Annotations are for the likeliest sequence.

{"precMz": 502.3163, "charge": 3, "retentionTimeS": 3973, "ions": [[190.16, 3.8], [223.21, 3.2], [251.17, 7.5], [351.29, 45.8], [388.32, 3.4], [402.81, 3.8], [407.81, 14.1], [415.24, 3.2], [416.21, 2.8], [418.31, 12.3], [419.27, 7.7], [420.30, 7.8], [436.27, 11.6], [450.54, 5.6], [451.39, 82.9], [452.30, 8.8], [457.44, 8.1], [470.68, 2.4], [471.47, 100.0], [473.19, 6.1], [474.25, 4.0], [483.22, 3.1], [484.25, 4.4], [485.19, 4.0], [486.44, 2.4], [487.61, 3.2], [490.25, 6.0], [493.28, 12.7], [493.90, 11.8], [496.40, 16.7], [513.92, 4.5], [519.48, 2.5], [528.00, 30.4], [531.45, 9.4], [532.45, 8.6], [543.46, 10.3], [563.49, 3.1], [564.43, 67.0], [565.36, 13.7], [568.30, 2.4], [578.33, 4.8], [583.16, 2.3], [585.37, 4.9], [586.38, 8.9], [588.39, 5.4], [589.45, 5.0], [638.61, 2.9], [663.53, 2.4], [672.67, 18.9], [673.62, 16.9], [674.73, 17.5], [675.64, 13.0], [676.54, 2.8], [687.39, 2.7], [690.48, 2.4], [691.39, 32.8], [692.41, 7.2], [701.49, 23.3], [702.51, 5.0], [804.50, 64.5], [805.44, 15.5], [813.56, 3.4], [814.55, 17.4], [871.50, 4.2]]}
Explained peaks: [(351.29, "y3++"), (402.81, "b5++"), (407.81, "y4++"), (420.30, "b1"), (451.39, "y1"), (452.30, "y1 M+1"), (471.47, "b6++"), (496.40, "p-H2O+++"), (528.00, "b7++"), (543.46, "y7++"), (564.43, "y2"), (565.36, "y2 M+1"), (578.33, "b3"), (691.39, "b4"), (692.41, "b4 M+1"), (701.49, "y3"), (702.51, "y3 M+1"), (804.50, "b5"), (805.44, "b5 M+1"), (814.55, "y4")]
Proposed sequence: (tmtpro)-DGTIIHLK(tmtpro)
Reliability: high
Mods: a TMTpro tag on the N-terminus and a TMTpro tag on K8
Formula: C56[13C]14H119N13[15N]4O18
Monoisotopic mass: 1503.9270 Da
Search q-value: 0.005
Species: Rattus norvegicus
Residues whose order the peaks leave open: G2-T3

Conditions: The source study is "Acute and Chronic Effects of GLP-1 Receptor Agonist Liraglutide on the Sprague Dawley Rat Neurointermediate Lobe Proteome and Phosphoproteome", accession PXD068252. The sample derives from Rattus norvegicus. Experimental condition: material: neurointermediate lobe of pituitary; strain: Sprague Dawley; fraction: 12. Protease used: trypsin. MS instrument: Orbitrap Fusion Lumos | fragmentation: CID. Low-resolution MS/MS; allow 0.5 m/z on fragment masses.